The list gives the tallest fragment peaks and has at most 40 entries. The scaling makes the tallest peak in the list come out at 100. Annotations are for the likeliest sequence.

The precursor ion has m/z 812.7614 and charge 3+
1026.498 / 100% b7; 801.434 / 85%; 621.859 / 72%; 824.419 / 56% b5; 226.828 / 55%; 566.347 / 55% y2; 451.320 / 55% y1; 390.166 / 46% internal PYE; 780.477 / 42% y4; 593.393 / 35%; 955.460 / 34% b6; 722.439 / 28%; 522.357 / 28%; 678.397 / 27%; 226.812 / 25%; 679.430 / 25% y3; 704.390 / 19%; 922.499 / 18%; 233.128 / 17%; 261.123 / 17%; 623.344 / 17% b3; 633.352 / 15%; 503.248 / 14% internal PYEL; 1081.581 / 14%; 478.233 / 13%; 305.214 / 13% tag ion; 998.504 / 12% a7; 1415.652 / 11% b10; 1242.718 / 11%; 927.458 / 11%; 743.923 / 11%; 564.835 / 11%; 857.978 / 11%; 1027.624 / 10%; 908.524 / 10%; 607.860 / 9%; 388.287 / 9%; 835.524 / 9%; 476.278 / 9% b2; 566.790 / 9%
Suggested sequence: [TMTpro]-NGFSNMAPYELQTLDK[TMTpro] (secure, 99%)
PTMs: a TMTpro tag on the N-terminus and a TMTpro tag on K16
Calculated monoisotopic mass: 2435.2652 Da
Error: -1.2 ppm
Backbone bonds with an ion: 10 of 15
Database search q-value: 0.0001
Measured neutral mass: 2435.262 Da
Stretches of unproven order: N1-G2, S4-N5, P8-E10, L11-Q12
Likely co-fragmented peptide: [TMTpro]-RNLPIETNIMDLEAAK[TMTpro]/3 at m/z 812.80, with y2 522.357, y3 593.393, y4 722.439, y5 835.524, b6 1027.624, y7 1081.581, b8 1242.718

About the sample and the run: organism=Bdellovibrio bacteriovorus HD100. The proteins had been digested by trypsin. Analysis was carried out on Orbitrap Fusion Lumos.